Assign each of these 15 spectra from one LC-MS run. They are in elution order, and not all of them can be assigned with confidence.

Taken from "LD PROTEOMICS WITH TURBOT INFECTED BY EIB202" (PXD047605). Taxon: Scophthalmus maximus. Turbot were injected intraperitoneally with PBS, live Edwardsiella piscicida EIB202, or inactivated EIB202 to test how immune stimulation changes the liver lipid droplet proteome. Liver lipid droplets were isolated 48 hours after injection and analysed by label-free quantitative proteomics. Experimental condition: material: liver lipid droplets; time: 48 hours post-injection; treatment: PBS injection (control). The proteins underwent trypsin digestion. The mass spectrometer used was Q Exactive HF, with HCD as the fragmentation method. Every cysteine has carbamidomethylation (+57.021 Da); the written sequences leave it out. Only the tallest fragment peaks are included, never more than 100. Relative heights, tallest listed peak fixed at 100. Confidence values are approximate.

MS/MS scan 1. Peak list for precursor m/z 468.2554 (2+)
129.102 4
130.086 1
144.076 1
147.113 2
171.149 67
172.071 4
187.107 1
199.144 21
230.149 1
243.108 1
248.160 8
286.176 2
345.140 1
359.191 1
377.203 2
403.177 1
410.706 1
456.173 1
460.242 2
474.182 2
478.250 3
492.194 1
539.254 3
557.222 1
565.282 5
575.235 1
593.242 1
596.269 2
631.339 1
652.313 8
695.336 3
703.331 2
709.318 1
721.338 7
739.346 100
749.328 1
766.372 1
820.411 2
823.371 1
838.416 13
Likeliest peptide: unidentified
Observed mass: 934.496 Da
A peptide near this m/z would explain some peaks: VVSSSTETK [z=2] - y1 147.113, b2 199.144, y2 248.160, b3 286.176, y3 377.203, b5 460.242, y4 478.250, y5 565.282, y6 652.313, y7 739.346, y8 838.416

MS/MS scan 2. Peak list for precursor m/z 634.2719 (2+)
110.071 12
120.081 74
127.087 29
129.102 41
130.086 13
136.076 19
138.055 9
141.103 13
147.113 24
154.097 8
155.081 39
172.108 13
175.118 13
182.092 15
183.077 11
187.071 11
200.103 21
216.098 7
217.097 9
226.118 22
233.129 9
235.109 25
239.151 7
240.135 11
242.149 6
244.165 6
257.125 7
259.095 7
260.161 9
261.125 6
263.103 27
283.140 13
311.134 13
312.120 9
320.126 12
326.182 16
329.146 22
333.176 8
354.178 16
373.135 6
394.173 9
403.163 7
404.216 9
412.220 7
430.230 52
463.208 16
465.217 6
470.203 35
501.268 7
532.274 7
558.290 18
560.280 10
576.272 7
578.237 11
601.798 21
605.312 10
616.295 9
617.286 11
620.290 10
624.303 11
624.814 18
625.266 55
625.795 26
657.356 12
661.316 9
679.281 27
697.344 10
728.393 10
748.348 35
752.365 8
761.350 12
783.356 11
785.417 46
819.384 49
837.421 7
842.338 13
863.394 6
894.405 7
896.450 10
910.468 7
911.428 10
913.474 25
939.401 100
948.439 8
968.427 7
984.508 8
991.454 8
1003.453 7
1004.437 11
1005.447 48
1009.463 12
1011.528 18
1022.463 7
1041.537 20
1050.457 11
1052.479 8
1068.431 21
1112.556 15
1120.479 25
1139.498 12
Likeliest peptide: FDGEASEQAADK
Match confidence: highly likely, 90%
PTMs: none
Precursor error: -5.7 ppm
Observed mass: 1266.529 Da
Order not fixed by the main ion series: A10-D11
Ion assignments:
- imm. F, 120.081
- p-H2O++, 625.266
- y8, 819.384
- y10, 1005.447
- y1-H2O, 129.102
- y7, 748.348
- b2, 263.103
- a2, 235.109
- y11, 1120.479
- y1, 147.113
- y1-NH3, 130.086
- b3, 320.126
- y4, 404.216
- y6, 661.316
- y9, 948.439
- y3, 333.176
- y5, 532.274
- int(DGEA), 373.135
Probable co-eluting peptide: QAEPYTDQCR [z=2] - y1 175.118, b2 200.103, b3 329.146, y3 463.208, y4 578.237, y5 679.281, y7 939.401

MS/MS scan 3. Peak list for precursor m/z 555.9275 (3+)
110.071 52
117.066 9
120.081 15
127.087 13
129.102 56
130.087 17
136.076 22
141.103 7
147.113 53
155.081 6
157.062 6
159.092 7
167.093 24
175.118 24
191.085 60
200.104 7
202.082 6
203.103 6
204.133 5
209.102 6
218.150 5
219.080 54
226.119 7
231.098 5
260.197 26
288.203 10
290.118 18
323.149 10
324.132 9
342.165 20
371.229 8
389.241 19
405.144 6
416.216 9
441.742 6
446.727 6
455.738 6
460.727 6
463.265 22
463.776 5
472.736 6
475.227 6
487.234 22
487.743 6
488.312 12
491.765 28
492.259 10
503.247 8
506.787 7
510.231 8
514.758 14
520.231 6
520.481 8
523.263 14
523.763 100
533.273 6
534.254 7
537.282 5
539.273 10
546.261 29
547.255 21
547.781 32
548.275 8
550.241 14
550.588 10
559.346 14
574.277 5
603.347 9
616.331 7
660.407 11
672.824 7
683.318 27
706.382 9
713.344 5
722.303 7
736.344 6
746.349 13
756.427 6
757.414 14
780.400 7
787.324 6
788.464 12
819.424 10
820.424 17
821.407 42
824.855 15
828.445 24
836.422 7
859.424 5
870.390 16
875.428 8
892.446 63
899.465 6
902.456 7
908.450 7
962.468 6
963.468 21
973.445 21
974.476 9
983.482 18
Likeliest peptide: no confident match
Observed mass: 1664.761 Da
A peptide near this m/z would explain some peaks: M[Oxidation]AADM[Oxidation]AVELK [z=2] - y1 147.113, b2 219.080, y2 260.197, b3 290.118, y3 389.241, b4 405.144, y5 559.346, y6 706.382, y7 821.407, y8 892.446

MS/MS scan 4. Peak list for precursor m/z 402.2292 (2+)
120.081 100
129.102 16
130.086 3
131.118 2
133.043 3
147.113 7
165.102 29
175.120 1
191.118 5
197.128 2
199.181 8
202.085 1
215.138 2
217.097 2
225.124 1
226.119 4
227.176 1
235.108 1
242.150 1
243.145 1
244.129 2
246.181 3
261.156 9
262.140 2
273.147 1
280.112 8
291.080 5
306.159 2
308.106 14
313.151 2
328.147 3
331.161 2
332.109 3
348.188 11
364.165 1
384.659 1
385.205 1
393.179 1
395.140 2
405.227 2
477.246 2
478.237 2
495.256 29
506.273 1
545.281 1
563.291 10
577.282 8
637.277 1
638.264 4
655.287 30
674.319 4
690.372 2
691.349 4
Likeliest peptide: unidentified
Observed mass: 802.444 Da

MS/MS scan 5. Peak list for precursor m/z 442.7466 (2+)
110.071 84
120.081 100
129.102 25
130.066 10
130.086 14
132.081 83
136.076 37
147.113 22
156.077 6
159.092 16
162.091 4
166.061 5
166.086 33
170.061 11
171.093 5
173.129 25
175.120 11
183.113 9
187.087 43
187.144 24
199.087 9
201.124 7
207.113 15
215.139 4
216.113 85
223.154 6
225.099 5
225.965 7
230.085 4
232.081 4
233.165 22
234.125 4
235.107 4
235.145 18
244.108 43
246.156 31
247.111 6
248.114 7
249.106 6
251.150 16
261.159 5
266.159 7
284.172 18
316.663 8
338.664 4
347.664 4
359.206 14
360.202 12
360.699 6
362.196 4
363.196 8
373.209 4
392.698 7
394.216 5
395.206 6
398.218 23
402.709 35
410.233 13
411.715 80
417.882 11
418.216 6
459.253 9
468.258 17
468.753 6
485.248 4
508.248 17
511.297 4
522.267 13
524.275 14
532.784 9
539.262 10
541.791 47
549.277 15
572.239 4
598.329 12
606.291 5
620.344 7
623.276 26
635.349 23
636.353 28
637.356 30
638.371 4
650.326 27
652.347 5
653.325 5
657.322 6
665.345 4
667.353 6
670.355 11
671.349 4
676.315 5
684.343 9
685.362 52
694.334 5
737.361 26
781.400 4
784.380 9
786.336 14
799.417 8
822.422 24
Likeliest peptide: KASAGPPEK
Match confidence: less likely, 30%
Observed mass: 883.479 Da
Ion assignments:
- y7, 685.362
- y1-H2O, 129.102
- y1, 147.113
- y1-NH3, 130.086
- y6, 598.329
- b2-NH3, 183.113
- y7-H2O, 667.353
- b4-NH3++, 171.093
- y3, 373.209

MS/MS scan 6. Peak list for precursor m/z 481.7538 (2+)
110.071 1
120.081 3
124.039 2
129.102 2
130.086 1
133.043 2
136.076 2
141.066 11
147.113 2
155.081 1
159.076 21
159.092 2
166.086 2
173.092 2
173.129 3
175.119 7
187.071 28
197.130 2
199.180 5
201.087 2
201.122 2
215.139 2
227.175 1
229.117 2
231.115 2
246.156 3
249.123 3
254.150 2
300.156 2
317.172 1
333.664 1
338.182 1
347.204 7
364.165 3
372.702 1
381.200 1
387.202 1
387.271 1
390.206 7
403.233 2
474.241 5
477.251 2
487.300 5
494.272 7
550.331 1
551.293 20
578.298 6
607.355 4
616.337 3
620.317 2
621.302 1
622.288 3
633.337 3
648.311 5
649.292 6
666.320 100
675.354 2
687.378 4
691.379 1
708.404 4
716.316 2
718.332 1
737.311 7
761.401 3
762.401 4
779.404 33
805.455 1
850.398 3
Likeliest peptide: EAALTICGK
Match confidence: highly likely, 90%
PTMs: only the fixed ones
Precursor error: +2.9 ppm
Observed mass: 961.493 Da
Order not fixed by the main ion series: E1-A2, C7-G8
Ion assignments:
- y5, 578.298
- y3, 364.165
- b2, 201.087
- y1-H2O, 129.102
- y1, 147.113
- a2, 173.092
- y4, 477.251
- imm. C(cam), 133.043
- y6, 691.379
- y1-NH3, 130.086

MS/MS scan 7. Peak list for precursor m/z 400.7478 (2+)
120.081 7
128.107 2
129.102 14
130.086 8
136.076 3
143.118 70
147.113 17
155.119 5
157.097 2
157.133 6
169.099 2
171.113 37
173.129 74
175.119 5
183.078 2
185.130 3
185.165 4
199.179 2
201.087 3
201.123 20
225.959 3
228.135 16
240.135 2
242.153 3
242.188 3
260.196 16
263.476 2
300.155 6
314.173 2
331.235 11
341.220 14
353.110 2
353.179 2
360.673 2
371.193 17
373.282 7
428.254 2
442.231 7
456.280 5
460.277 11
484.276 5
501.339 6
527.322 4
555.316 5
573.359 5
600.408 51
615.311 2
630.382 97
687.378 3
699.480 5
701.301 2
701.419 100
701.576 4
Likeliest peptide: VAGLEALK
Match confidence: almost certain, 98%
PTMs: none
Precursor error: +0.9 ppm
Observed mass: 799.481 Da
Order not fixed by the main ion series: none
Ion assignments:
- y7, 701.419
- y6, 630.382
- a2, 143.118
- b2, 171.113
- y1, 147.113
- int(AGLE), 371.193
- b3, 228.135
- y2, 260.196
- b4, 341.220
- y1-H2O, 129.102
- y3, 331.235
- y4, 460.277
- y1-NH3, 130.086
- int(AL-CO), 157.133
- int(GLE), 300.155
- y5, 573.359
- int(AL), 185.130
- int(EA), 201.087
- y2-H2O, 242.188
- int(LEA), 314.173
- int(EA-H2O), 183.078

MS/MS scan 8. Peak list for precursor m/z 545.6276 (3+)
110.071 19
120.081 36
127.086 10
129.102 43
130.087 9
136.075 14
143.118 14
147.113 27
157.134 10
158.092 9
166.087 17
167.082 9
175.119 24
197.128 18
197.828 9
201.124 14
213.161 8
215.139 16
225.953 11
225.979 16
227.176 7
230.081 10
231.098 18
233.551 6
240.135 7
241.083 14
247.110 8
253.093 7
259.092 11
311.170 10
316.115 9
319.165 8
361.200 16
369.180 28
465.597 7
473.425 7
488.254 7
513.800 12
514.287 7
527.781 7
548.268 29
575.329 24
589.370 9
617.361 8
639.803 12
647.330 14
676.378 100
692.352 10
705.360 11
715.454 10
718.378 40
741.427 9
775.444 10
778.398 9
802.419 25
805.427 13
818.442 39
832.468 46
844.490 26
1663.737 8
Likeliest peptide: KLSFINDVAVTQDGK
Match confidence: highly likely, 95%
PTMs: none
Precursor error: -4.0 ppm
Observed mass: 1633.861 Da
Order not fixed by the main ion series: K1-I5, N6-D7, T11-Q12, D13-G14
Ion assignments:
- y1-H2O, 129.102
- y7, 718.378
- b7, 818.442
- imm. F, 120.081
- y5, 548.268
- y1, 147.113
- y6, 647.330
- b5, 589.370
- y1-NH3, 130.087
- y3, 319.165

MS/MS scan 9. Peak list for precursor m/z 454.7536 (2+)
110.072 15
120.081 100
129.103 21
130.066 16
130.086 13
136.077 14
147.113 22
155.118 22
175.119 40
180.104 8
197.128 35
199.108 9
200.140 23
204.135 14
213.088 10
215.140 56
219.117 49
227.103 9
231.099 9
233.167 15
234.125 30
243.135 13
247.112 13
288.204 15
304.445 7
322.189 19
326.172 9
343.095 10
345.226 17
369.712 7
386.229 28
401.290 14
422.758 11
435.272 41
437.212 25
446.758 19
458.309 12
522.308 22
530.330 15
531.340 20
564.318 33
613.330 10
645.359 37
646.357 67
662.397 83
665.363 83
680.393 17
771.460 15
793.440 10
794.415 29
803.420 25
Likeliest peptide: unidentified
Observed mass: 907.493 Da

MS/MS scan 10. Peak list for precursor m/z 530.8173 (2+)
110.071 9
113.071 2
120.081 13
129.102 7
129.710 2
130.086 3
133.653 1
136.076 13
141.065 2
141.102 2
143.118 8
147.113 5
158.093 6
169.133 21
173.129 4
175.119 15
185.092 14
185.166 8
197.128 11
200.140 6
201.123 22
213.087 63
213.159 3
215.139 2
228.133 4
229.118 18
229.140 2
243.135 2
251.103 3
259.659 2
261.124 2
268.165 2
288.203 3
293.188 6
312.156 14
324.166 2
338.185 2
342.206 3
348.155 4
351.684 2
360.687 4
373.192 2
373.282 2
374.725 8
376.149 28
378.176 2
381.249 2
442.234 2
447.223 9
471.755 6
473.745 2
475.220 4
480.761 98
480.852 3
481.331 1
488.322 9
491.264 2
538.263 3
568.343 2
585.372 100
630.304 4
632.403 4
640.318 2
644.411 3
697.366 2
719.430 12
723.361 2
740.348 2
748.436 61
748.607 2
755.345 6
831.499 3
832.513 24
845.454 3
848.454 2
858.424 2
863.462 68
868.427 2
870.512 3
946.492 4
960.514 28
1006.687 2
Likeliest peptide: VELSTASLLK
Match confidence: about even, 60%
Observed mass: 1059.620 Da
Ion assignments:
- y8, 832.513
- a2, 201.123
- b2, 229.118
- y7, 719.430
- y1-H2O, 129.102
- y1, 147.113
- y6, 632.403
- y1-NH3, 130.086
- b3, 342.206
- y3, 373.282
Probable co-eluting peptide: VPDYPSLLR [z=2] - y1 175.119, b2 197.128, y2 288.203, b3 312.156, b4 475.220, y4 488.322, y5 585.372, y6 748.436, y7 863.462, y8 960.514

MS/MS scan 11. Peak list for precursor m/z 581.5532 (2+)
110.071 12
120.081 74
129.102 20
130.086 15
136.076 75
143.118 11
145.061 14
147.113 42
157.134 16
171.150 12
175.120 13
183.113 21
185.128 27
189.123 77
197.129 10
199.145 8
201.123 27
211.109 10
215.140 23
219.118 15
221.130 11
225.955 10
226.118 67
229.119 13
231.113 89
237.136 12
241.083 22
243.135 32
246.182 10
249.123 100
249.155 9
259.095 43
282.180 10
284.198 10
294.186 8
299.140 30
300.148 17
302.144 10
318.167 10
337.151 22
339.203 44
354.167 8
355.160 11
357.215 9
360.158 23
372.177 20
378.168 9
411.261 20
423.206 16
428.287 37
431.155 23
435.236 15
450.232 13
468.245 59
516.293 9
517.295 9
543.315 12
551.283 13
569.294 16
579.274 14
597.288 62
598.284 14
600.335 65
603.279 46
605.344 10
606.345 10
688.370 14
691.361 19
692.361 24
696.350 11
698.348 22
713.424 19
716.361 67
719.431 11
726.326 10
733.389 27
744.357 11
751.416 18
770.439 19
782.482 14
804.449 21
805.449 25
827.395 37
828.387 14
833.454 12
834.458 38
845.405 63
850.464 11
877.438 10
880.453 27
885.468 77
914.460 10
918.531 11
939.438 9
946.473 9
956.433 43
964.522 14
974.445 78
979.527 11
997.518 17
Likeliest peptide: no peptide assigned
Observed mass: 1161.092 Da

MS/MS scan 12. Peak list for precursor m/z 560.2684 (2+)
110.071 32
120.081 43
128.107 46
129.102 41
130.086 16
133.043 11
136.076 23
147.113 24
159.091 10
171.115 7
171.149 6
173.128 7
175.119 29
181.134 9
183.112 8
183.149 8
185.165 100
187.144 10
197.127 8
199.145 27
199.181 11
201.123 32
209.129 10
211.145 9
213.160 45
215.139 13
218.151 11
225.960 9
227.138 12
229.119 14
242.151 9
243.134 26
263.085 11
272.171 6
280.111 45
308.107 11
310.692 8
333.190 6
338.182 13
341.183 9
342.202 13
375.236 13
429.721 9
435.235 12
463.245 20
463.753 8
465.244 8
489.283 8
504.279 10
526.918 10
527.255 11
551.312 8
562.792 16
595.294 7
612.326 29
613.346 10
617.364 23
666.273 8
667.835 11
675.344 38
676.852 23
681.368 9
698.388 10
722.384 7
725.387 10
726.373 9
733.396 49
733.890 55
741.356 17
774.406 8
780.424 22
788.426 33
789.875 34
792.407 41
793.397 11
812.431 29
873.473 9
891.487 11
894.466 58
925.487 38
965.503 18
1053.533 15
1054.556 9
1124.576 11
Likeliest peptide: CFNFSFVAK
Match confidence: more likely than not, 75%
Observed mass: 1118.522 Da
Ion assignments:
- a2, 280.111
- imm. F, 120.081
- y1-H2O, 129.102
- y2-NH3, 201.123
- y7, 812.431
- y1, 147.113
- y1-NH3, 130.086
- y2, 218.151
- b2, 308.107
- a1, 133.043
- y6, 698.388
- y6-NH3++, 341.183
- y6-NH3, 681.368

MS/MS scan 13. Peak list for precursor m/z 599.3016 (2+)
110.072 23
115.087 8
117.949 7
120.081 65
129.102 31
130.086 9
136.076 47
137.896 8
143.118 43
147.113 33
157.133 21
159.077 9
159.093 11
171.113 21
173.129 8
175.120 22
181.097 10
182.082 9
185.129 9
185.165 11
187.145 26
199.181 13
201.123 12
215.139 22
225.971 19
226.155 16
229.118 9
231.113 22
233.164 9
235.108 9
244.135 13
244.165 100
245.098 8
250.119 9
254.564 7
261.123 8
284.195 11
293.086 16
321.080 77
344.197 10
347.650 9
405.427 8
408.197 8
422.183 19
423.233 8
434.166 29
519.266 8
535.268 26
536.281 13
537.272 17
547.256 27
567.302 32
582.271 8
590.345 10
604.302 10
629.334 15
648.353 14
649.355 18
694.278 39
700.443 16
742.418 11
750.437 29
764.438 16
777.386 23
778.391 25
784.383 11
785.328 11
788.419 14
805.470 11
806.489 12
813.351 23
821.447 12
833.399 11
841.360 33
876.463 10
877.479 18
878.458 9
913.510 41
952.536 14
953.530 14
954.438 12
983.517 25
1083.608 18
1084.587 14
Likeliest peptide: no reliable match
Observed mass: 1196.589 Da

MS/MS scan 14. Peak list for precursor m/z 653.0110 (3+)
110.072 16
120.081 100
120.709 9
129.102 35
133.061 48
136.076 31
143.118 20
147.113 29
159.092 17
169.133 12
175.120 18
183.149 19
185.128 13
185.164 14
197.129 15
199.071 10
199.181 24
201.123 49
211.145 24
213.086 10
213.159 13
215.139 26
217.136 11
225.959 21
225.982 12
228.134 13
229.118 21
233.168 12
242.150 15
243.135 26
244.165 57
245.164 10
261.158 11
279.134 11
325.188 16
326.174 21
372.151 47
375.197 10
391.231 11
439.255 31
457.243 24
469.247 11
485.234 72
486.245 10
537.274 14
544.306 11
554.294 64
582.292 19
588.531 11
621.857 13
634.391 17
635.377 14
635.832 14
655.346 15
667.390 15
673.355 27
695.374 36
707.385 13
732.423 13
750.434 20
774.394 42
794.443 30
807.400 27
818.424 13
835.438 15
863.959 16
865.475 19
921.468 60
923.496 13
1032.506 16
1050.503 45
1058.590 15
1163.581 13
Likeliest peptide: no confident match
Observed mass: 1956.011 Da

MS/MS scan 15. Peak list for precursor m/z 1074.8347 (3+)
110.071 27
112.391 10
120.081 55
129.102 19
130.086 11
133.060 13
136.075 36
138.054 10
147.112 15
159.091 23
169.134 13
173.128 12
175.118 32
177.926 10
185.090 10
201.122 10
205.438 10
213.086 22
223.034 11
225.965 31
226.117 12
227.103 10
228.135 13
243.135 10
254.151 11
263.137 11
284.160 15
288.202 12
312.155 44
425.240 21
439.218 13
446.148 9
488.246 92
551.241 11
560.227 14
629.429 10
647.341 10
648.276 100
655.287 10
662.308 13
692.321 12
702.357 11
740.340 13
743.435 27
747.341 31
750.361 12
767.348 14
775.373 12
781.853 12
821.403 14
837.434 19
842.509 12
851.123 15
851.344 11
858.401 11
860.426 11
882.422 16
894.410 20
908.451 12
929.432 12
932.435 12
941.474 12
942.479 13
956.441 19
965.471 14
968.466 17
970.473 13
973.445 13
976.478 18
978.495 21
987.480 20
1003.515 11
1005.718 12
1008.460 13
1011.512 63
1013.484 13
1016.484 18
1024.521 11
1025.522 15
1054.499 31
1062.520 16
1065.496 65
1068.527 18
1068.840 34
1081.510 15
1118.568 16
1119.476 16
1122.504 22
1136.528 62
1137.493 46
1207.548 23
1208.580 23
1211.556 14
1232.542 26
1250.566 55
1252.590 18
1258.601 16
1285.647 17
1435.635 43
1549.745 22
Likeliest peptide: CVDQM[Oxidation]ESLTGLPDVIINNAAGNFVCPSER
Match confidence: highly likely, 90%
PTMs: oxidation on M5
Precursor error: +1.0 ppm
Observed mass: 3221.482 Da
Order not fixed by the main ion series: C1-I16, A20-G21, P26-E28
Ion assignments:
- y5, 648.276
- y4, 488.246
- y10, 1136.528
- imm. F, 120.081
- int(PDV), 312.155
- y13, 1435.635
- p-H2O+++, 1068.840
- y1, 175.118
- y6, 747.341
- b11-H2O, 1232.542
- y11, 1207.548
- int(LPDV), 425.240
- y7, 894.410
- y10-NH3, 1119.476
- y8, 1008.460